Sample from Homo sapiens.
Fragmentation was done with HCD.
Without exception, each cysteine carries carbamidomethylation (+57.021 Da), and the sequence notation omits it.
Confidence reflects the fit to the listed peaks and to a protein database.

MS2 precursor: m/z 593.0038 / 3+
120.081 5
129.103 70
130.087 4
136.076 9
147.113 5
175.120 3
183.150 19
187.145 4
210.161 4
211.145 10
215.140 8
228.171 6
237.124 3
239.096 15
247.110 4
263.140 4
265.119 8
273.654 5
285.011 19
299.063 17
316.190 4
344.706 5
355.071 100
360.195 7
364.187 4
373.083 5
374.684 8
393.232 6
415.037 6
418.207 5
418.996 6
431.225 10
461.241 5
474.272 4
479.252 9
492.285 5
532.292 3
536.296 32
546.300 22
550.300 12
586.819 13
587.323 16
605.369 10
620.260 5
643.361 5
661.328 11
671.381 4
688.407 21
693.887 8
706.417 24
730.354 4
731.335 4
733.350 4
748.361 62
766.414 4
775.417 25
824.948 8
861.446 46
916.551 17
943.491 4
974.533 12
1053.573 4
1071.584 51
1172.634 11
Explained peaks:
- y(1), 147.113
- y(4), 546.300
- y(4)^2+, 273.654
- y(5), 661.328
- y(6), 748.361
- y(6)^2+, 374.684
- y(7), 861.446
- y(7)^2+, 431.225
- y(8), 974.533
- y(9), 1071.584
- y(9)^2+, 536.296
- y(10), 1172.634
- y(10)^2+, 586.819
- y(11)^2+, 643.361
- y(12)^2+, 693.887
- y(13)^2+, 775.417
- y(14)^2+, 824.948
- y(14)^3+, 550.300
- b(2), 228.171
- b(4), 492.285
- b(5), 605.369
- b(6), 706.417
- b(8), 916.551
- y(1)-H2O, 129.103
- y(1)-NH3, 130.087
- y(6)-H2O, 730.354
- y(6)-NH3, 731.335
- y(8)-NH3^2+, 479.252
- y(9)-H2O, 1053.573
- y(13)-H2O^2+, 766.414
- b(2)-H2O, 210.161
- b(2)-NH3, 211.145
- b(4)-H2O, 474.272
- b(6)-H2O, 688.407
- b(6)-H2O^2+, 344.706
- b(7)-H2O^2+, 393.232
- prec-NH3^3+, 587.323
- int. TI-CO, 187.145
- int. TI, 215.140
- int. YT-CO, 237.124
- int. YT-H2O, 247.110
- int. VY, 263.140
- int. YT, 265.119
- int. TIT, 316.190
- int. VYT, 364.187
- Y immonium, 136.076
Proposed peptide: KVYTITPLLSDNREK 0.99
Formula: C79H133N21O25
Intensity explained: 73%
Order not shown by the fragments: N12-E14